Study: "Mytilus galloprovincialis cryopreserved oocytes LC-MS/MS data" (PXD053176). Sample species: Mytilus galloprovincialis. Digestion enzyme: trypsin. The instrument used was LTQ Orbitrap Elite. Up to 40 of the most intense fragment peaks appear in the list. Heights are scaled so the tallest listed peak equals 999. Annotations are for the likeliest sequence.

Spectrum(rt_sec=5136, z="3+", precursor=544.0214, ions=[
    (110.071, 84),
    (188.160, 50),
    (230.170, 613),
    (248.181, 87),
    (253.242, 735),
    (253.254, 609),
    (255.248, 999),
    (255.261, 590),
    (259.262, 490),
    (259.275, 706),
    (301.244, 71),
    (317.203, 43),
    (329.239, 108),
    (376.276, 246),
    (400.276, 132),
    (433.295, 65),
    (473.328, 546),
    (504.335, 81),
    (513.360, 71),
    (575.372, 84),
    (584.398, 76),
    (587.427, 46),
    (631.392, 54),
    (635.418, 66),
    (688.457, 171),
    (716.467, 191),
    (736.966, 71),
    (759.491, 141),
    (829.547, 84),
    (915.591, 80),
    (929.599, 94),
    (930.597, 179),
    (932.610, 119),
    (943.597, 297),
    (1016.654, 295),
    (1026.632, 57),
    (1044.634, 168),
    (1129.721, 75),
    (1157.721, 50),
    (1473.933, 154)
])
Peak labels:
230.170 → intact tag
376.276 → y1
473.328 → y2
587.427 → b1
716.467 → b2
829.547 → b3
943.597 → b4
1026.632 → b5-H2O
1044.634 → b5
1157.721 → b6
Candidates, best first:
* (+229.16)-K(+229.16)ELNTLPK(+229.16) (very high)
Calculated mass: 1629.0434 Da | Precursor error: -0.6 ppm | Share of listed intensity explained: 26% | Cleavages seen: 7 of 7 | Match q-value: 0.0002 | Neutral mass: 1629.042 Da
Probable co-eluting peptide: (+229.16)-VALAAGK(+229.16), charge 2, m/z 544.37; its peaks: b2 400.276, y2 433.295, y3 504.335, b3 513.360, y4 575.372, b4 584.398, y5 688.457, y6 759.491